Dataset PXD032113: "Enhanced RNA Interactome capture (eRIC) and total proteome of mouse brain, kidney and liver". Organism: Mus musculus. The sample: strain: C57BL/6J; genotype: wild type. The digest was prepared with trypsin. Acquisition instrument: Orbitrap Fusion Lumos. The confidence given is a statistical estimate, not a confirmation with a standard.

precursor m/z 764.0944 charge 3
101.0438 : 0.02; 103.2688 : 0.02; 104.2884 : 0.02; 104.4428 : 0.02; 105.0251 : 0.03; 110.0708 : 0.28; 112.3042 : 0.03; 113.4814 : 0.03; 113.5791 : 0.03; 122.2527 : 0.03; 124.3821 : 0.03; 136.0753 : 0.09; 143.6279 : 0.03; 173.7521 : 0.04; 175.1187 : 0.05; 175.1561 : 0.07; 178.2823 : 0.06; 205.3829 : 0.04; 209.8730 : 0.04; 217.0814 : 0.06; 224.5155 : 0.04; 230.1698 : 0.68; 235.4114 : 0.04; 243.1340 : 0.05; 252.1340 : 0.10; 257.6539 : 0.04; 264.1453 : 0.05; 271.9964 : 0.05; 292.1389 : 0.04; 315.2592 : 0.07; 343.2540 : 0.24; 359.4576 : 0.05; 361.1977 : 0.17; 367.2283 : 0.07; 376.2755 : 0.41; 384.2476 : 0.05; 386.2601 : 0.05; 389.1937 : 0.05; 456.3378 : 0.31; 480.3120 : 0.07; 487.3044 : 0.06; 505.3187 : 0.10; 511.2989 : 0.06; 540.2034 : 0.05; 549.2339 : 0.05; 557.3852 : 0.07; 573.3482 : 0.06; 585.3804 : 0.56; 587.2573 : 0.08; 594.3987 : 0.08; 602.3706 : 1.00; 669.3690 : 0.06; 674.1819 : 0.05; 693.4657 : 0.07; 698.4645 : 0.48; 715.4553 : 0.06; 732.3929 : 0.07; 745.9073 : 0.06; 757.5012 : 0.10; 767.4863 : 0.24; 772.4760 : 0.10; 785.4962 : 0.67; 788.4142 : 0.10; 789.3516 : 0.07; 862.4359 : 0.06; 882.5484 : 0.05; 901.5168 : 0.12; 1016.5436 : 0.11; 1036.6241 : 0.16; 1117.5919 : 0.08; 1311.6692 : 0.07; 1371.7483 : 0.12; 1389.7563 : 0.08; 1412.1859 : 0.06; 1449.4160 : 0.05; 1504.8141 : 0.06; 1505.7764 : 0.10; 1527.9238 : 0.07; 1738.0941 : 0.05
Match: [+229.1629]-LLELSPPGHTDEGLPEK[+229.1629] (0.99)
Mods: a TMT 6/10/11-plex tag on the N-terminus and a TMT 6/10/11-plex tag on K17 | Elemental formula: C97[13C]8H170N22[15N]2O32 | Calculated monoisotopic mass: 2289.2622 Da | Error: -0.4 ppm | Explained intensity: 73% | Bonds covered: 16 of 16 | Protein match: E3 ubiquitin-protein ligase RNF213 (Rnf213, E9Q555) | Organism: Mus musculus | Observed mass: 2289.261 Da | Order taken from the database: none
Ions assigned: y1 = 376.2755, y2 = 505.3187, y3 = 602.3706, y4 = 715.4553, y5 = 772.4760, y6 = 901.5168, y7 = 1016.5436, y8 = 1117.5919, y10 = 1311.6692, y12 = 1505.7764, b1 = 343.2540, b2 = 456.3378, b3 = 585.3804, b4 = 698.4645, b5 = 785.4962, b6 = 882.5484, b8 = 1036.6241, b11 = 1389.7563, b13++ = 788.4142, y2-H2O = 487.3044, b5-H2O = 767.4863, b11-H2O = 1371.7483, a1 = 315.2592, a3 = 557.3852, a5 = 757.5012, TD internal = 217.0814, LE internal = 243.1340, PPG internal = 252.1340, PGH internal = 292.1389, PPGH internal = 389.1937, imm H = 110.0708, tag ion = 230.1698